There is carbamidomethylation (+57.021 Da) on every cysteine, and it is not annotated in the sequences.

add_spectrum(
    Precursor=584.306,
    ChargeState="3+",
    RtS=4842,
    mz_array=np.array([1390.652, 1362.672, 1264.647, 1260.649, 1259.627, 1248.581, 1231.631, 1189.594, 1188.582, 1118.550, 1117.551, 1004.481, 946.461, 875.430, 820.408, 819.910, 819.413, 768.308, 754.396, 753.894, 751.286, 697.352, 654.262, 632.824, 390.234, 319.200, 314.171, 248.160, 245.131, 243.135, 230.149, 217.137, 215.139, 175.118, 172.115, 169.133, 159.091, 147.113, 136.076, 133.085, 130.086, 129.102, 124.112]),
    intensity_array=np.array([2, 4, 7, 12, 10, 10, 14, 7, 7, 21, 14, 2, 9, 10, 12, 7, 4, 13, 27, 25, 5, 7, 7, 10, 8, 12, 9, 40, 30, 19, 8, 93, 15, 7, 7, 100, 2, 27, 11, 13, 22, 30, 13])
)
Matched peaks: y1 +K = 147.113, y2 +T = 248.160, y3 +A = 319.200, y4 +A = 390.234, y11 = 1264.647, y11^2 = 632.824, y12^2 +E = 697.352, y13^2 +L = 753.894, y14^2 +M = 819.413, b2 +IM = 245.131, y1-H2O = 129.102, y1-NH3 = 130.086, y2-H2O = 230.149, a2 = 217.137, int(LE-CO) = 215.139, int(LE) = 243.135, int(LEA) = 314.171, y13^2 M+1 = 754.396, y14^2 M+1 = 819.910, y14^2 M+2 = 820.408
Possible sequences: {"IMLEAIEREFEAATK": "secure, 99%"}
Modified residues: none | Formula: C77H127N19O25S | Cleavages seen: 8 of 14 | Measured neutral mass: 1749.896 Da

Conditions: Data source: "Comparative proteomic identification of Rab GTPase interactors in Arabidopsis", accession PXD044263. Origin (species): Arabidopsis thaliana. Recorded for this sample: strain: Col-0; material: roots; treatment: naphthyl acetic acid; dose: 5 µM; time: 3 days after treatment (17 days growth); medium: 0.3x Murashige and Skoog, 1% sucrose, liquid; extract: anti-GFP co-immunoprecipitation of crosslinked microsomes. Protein digestion was performed with trypsin. What were the spectra measured on? Q Exactive.